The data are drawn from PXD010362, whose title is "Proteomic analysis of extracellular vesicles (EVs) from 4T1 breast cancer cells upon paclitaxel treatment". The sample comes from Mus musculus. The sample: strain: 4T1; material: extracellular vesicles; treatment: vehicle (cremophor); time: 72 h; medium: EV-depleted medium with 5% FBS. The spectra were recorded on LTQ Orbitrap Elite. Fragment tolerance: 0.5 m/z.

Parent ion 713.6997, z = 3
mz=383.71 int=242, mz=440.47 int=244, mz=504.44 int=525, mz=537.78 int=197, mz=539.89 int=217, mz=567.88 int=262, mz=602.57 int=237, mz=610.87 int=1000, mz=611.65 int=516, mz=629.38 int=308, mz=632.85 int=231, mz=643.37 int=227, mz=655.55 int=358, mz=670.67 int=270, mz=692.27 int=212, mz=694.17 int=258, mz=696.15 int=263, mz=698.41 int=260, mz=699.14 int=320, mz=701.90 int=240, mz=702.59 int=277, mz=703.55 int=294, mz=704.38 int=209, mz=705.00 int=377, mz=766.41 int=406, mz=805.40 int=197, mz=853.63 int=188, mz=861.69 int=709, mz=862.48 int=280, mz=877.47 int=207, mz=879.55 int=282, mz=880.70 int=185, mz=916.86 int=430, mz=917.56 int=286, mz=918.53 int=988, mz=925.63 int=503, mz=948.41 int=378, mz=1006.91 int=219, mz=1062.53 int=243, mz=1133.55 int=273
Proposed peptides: unassigned